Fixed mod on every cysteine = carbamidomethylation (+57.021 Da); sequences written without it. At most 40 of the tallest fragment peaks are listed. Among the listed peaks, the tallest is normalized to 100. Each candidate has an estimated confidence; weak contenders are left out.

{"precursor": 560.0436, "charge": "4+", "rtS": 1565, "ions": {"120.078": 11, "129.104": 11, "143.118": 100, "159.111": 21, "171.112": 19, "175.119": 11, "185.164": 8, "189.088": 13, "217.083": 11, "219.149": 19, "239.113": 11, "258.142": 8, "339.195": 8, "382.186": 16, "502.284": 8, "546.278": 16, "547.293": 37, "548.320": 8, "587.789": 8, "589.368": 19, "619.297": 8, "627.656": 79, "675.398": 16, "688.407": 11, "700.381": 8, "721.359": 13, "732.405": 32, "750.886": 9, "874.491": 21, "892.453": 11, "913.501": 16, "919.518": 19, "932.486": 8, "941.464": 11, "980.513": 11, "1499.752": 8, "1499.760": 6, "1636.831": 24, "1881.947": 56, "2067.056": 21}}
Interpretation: GISVPFHSSYLMSGVKPFQR (probable)
Modifications: none
Matched intensity: 50%
Observed mass: 2236.145 Da
Stretches of unproven order: G1-I2, S8-V15, P17-Q19
Peak annotations: [(120.078, "Imm-F"), (143.118, "a2"), (171.112, "b2"), (175.119, "y1"), (258.142, "b3"), (382.186, "internal PFH"), (546.278, "y14^3"), (547.293, "y4"), (627.656, "y16^3"), (675.398, "y5"), (892.453, "y15^2"), (1499.760, "y13"), (1636.831, "y14"), (2067.056, "y18")]

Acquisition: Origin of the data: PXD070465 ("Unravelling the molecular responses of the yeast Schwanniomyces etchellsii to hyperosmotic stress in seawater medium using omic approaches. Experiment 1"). The sample: organism: Schwanniomyces etchellsii; strain: CECT 11406; material: yeast cells. Peptides were produced with trypsin as the protease. The mass spectrometer used for acquisition was TripleTOF 6600+.